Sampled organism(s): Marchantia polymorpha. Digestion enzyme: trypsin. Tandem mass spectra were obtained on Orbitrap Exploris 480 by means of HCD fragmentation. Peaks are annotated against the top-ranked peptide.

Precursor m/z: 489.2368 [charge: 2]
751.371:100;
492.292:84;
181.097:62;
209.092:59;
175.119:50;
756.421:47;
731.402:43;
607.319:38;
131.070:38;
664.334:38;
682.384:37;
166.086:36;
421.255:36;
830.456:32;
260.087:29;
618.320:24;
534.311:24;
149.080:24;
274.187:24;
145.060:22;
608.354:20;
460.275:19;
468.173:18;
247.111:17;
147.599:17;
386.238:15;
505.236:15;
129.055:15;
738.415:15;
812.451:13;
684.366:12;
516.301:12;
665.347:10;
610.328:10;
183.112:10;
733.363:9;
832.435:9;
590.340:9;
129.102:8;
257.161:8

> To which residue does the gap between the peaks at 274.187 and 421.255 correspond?
That is a gap of 147.068, so it matches phenylalanine (F) (residue mass 147.068).

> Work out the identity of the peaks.
751.371 -> y7, 492.292 -> y4, 209.092 -> b2-H2O, 175.119 -> y1, 607.319 -> y5, 664.334 -> y6, 421.255 -> y3, 260.087 -> internal SGD, 274.187 -> y2, 145.060 -> internal SG, 468.173 -> b5-H2O, 733.363 -> y7-H2O, 257.161 -> y2-NH3

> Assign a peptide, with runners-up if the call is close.
  EPSGDAFVR: 99%

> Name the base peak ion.
Identity of m/z 751.371: y7 - the last 7 residues (SGDAFVR), charge 1+.

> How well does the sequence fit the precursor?
By calculation the m/z is 489.2380, which means an error of -2.4 ppm.

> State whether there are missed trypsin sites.
There are none.

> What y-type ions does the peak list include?
y1, y2, y3, y4, y5, y6 and y7.